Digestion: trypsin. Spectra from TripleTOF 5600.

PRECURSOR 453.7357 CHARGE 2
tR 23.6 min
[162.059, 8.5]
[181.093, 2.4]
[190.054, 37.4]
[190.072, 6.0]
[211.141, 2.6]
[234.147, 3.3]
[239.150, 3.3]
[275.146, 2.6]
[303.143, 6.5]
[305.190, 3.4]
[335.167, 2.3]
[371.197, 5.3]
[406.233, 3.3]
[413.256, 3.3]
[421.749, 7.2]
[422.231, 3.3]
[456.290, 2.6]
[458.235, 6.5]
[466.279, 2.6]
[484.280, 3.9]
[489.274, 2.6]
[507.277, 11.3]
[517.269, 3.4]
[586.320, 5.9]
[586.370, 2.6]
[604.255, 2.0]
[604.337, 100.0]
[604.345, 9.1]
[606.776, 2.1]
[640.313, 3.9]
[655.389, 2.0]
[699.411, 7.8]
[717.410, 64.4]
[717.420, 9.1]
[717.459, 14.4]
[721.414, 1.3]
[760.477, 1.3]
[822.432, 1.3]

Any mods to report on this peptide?
Yes, report acetylation on the N-terminus and oxidation on M1.

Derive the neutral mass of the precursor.
A neutral mass of 905.457 Da follows from (m/z − 1.00728) × 2.

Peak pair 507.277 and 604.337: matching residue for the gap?
Observed 97.060, residue mass 97.053, matched to proline (P).

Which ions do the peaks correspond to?
604.337 y6
717.410 y7
190.054 b1
507.277 y5
162.059 a1
699.411 y7-H2O
303.143 b2
458.235 int PTTAS
586.320 y6-H2O
371.197 int PTTA
305.190 y3
234.147 y2
406.233 y4
211.141 int LP
489.274 y5-H2O
275.146 a2

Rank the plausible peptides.
[Acetyl]-M[Oxidation]LPTTASK (confidence 0.99)

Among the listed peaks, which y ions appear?
y2, y3, y4, y5, y6 and y7.

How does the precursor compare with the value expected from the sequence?
Error +4.4 ppm vs. calculated m/z 453.7337.

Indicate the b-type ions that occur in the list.
b1 and b2.